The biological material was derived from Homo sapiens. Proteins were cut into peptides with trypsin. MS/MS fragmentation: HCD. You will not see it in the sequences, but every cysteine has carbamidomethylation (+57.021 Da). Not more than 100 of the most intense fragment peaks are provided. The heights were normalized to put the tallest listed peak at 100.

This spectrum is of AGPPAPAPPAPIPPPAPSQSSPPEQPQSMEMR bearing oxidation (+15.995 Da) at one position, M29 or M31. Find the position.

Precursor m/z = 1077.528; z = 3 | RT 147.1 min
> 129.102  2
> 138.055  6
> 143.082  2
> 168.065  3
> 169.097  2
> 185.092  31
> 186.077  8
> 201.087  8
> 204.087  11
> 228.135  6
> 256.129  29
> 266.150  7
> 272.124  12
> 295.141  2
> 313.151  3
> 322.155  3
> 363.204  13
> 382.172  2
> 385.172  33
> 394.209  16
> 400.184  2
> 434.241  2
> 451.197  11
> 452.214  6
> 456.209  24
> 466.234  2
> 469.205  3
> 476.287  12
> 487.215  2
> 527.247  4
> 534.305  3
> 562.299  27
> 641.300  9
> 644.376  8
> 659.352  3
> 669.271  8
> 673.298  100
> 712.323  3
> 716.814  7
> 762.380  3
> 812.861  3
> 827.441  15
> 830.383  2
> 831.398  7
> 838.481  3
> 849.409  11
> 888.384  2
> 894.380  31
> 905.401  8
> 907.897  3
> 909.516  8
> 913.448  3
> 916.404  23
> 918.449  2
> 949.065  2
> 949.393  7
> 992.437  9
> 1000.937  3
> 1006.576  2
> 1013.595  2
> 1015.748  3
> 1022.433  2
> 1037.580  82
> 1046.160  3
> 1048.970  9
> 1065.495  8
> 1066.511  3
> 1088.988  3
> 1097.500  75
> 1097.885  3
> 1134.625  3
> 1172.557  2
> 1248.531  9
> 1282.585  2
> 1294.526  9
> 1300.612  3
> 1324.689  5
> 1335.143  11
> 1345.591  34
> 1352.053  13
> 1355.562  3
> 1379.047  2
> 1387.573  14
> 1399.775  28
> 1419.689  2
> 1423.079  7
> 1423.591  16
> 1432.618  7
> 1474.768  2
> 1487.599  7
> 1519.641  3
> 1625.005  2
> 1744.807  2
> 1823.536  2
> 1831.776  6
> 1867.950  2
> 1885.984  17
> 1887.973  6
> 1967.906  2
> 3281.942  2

The modification must be on M31, not on M29, to fit y2 at 322.155 and y3 at 451.197. The modification is located at M31, i.e. AGPPAPAPPAPIPPPAPSQSSPPEQPQSMEM(ox)R.

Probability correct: 99%
Peak identities: y11 2+ 673.298, b12 1037.580, y20 2+ 1097.500, y11 1345.591, y7 894.380, PS internal 185.092, APS internal 256.129, b16 1399.775, b7 562.299, y16 2+ 916.404, b21 1885.984, b5 394.209, b10 827.441, PPAP internal 363.204, PPAPI internal 476.287, SSP internal 272.124, y3 451.197, y25 2+ 1335.143, y11-CH4SO 2+ 641.300, y19 2+ 1048.970, y10 1248.531, y20-CH4SO 2+ 1065.495, y5 669.271, PPA internal 266.150, y12 1432.618, y12 2+ 716.814, PPEQ internal 452.214, y20-NH3 2+ 1088.988, b13 1134.625, y2 322.155, y13 1519.641, a7 534.305, PSQ internal 313.151, b8 659.352, PSQS internal 400.184, PSQ-H2O internal 295.141, PA internal 169.097, y7-CH4SO 830.383, y8 1022.433, PPAPA internal 434.241, PSQSS internal 487.215